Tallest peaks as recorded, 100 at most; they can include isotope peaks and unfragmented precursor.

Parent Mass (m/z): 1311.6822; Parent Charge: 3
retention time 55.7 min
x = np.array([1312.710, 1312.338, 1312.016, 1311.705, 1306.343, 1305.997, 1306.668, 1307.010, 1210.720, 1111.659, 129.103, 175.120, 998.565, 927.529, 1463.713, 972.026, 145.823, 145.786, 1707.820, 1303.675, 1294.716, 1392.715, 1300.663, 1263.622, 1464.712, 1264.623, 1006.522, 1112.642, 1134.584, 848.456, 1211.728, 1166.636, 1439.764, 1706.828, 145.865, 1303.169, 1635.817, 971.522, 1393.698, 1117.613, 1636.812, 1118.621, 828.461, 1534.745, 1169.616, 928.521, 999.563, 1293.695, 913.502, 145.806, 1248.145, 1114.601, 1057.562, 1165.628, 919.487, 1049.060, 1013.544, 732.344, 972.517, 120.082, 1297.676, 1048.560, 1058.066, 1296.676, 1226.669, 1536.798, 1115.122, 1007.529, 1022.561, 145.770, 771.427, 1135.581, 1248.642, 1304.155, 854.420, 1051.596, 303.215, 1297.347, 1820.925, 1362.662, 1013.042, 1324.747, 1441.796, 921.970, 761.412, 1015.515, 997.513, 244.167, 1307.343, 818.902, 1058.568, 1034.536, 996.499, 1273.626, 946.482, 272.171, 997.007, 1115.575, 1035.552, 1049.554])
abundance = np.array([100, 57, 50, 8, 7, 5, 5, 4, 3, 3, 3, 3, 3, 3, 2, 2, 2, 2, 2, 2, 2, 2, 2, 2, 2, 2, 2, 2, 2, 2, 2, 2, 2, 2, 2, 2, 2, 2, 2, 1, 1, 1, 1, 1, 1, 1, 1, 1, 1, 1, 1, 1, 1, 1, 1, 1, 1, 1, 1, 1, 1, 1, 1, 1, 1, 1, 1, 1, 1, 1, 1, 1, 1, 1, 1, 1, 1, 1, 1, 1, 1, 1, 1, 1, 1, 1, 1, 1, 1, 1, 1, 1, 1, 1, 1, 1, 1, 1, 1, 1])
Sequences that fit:
1. SGTALREIVALVNDTSSQVTAIATAAEEQSASSEEIKR | 0.99
Formula: C163H278N48O64
Calculated monoisotopic mass: 3931.9974 Da
Precursor error: +6.9 ppm
Intensity explained: 19%
Peak assignments: y1 = 175.120, y2 = 303.215, y13(2+) = 732.344, y6 = 761.412, b8 = 828.461, y7 = 848.456, y8 = 919.487, b18(2+) = 921.970, b9 = 927.529, b19(2+) = 971.522, b19(2+) M+1 = 972.026, y19(2+) = 996.499, y19(2+) M+1 = 997.007, y19(2+) M+2 = 997.513, b10 = 998.565, b10 M+1 = 999.563, y9 = 1006.522, y9 M+1 = 1007.529, b20-H2O(2+) = 1013.042, b20-NH3(2+) = 1013.544, b21-H2O(2+) = 1048.560, b21-H2O(2+) M+1 = 1049.060, b21-H2O(2+) M+2 = 1049.554, b21(2+) = 1057.562, b21(2+) M+1 = 1058.066, b21(2+) M+2 = 1058.568, b11 = 1111.659, y10 = 1134.584, y10 M+1 = 1135.581, b12 = 1210.720, b12 M+1 = 1211.728, b25-H2O(2+) = 1226.669, y11 = 1263.622, y11 M+1 = 1264.623, precursor-NH3(3+) = 1305.997, b13 = 1324.747, b14 = 1439.764, y13 = 1463.713, y13 M+1 = 1464.712, y14 = 1534.745, y15 = 1635.817, y15 M+1 = 1636.812, y16 = 1706.828, y16 M+1 = 1707.820

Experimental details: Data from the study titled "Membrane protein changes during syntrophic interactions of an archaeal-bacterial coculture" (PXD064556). Organisms in this study: Nitratidesulfovibrio vulgaris str. Hildenborough and Methanococcus maripaludis S2. Peptides were produced with trypsin as the protease. Measured on Orbitrap Exploris 480 (HCD).